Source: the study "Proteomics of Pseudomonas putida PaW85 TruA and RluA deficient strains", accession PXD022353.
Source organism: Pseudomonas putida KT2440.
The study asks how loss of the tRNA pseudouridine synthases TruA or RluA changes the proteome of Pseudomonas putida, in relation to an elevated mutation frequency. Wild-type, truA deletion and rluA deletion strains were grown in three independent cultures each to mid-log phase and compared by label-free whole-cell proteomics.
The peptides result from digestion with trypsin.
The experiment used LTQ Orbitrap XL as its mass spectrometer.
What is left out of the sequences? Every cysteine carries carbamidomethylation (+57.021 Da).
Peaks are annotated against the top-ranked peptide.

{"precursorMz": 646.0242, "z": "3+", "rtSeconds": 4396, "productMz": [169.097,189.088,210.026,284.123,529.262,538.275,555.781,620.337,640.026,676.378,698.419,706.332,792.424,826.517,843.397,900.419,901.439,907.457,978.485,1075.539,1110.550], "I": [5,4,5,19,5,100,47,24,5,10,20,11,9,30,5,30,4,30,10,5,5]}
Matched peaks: 555.781 = y10 2+, 640.026 = precursor-H2O 3+, 698.419 = b6, 706.332 = y6, 826.517 = b7, 843.397 = y7, 900.419 = y8, 1110.550 = y10
Peptide: TRVVLEKPIGHDLESSR (good)
Molecular formula: C83H142N26O27; Matched intensity: 40%; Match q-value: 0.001; Protein's organism: Pseudomonas putida; Precursor neutral mass: 1935.051 Da